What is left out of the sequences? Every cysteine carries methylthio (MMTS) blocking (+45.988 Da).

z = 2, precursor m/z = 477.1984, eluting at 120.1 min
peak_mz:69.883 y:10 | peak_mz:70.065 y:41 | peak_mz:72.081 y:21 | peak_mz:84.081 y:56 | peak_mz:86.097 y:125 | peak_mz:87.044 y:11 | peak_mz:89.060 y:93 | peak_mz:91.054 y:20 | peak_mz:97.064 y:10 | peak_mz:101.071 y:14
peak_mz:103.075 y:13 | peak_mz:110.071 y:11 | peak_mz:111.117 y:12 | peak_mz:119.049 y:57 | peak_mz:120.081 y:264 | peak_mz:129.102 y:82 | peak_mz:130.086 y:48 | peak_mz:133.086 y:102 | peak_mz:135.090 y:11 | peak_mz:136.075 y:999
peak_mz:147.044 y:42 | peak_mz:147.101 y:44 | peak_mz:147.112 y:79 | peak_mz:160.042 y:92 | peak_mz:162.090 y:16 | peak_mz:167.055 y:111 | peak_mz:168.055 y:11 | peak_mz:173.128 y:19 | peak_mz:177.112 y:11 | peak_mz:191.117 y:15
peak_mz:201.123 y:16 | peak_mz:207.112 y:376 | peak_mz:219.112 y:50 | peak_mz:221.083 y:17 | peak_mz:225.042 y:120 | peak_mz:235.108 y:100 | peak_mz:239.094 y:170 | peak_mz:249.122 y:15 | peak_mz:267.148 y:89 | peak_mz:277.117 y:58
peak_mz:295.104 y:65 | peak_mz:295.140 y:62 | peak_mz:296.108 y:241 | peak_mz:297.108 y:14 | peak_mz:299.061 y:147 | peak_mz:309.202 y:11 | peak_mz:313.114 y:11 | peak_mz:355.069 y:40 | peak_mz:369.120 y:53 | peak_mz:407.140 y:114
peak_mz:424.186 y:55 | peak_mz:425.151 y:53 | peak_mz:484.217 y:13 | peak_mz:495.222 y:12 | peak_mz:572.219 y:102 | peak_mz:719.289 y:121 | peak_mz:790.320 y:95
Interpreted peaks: 147.11 is y1 +K, 296.11 is y2 +C, 425.15 is y3 +E, 572.22 is y4 +F, 719.29 is y5 +F, 790.32 is y6 +A, 235.11 is b2 +YA, 129.10 is y1-H2O, 130.09 is y1-NH3, 407.14 is y3-H2O, 207.11 is a2, 191.12 is int AF-CO, 219.11 is int AF, 249.12 is int FE-CO, 277.12 is int FE, 424.19 is int FFE, 495.22 is int AFFE, 84.08 is immonium K-NH3, 120.08 is immonium F, 136.08 is immonium Y
What it could be:
#1 YAFFECK - 99%
Formula: C45H60N8O11S2 | Monoisotopic mass: 952.3823 Da | Mass error: -0.1 ppm | Backbone bonds with an ion: 6 of 6 | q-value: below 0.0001 | Order not shown by the fragments: none

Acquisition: The sample originates from Homo sapiens. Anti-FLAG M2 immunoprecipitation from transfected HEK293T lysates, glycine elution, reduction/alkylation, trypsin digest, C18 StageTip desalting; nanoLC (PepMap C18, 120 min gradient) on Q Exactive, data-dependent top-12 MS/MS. Sample details: strain: HEK293T; material: cells (anti-FLAG immunoprecipitate); treatment: empty vector control; time: 48 h after transfection; extract: glycine eluate, trypsin digest. The proteins had been digested by trypsin. Mass spectrometer Q Exactive, fragmentation HCD.